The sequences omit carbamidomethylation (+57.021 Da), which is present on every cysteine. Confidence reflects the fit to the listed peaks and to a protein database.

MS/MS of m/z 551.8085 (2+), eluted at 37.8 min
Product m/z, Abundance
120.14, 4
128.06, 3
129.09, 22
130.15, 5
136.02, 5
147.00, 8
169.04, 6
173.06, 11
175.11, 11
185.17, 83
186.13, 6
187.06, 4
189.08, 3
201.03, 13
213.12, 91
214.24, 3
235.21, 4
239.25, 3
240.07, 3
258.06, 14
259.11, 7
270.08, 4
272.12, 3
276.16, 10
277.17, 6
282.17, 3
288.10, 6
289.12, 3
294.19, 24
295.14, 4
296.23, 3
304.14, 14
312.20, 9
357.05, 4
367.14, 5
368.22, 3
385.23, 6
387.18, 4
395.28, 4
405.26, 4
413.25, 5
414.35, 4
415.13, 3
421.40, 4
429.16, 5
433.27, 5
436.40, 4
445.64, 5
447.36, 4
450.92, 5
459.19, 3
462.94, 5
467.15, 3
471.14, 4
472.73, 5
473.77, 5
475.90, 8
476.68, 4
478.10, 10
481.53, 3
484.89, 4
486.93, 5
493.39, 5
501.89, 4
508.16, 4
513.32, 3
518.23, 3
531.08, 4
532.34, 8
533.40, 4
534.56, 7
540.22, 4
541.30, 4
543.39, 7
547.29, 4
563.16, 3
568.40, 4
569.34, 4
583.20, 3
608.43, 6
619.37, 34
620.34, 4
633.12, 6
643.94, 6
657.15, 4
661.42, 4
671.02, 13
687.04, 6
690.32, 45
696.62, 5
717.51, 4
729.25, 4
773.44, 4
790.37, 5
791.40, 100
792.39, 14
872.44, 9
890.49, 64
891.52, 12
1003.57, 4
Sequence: VLVTASVEER
Probability: 99%
Competing matches: -
Modifications: none
Formula: C47H83N13O17
Monoisotopic mass: 1101.6030 Da
Intensity explained: 58%
Order not fixed by the main ion series: none
Fragment assignments:
mz,ion
175.11,y1
185.17,a2
213.12,b2
294.19,b3-H2O
304.14,y2
312.20,b3
385.23,a4
395.28,b4-H2O
413.25,b4
433.27,y3
532.34,y4
533.40,y4 13C
619.37,y5
620.34,y5 13C
690.32,y6
773.44,y7-H2O
791.40,y7
792.39,y7 13C
872.44,y8-H2O
890.49,y8
891.52,y8 13C
1003.57,y9

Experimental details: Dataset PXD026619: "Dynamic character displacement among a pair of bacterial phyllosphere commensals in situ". The study covers Rhizobium sp. Leaf68 and Sphingomonas sp. Leaf257. Proteolysis was carried out with trypsin. For these measurements the instrument was Orbitrap Fusion and fragmentation was done by HCD. The fragment scans are low resolution (about ±0.5 m/z).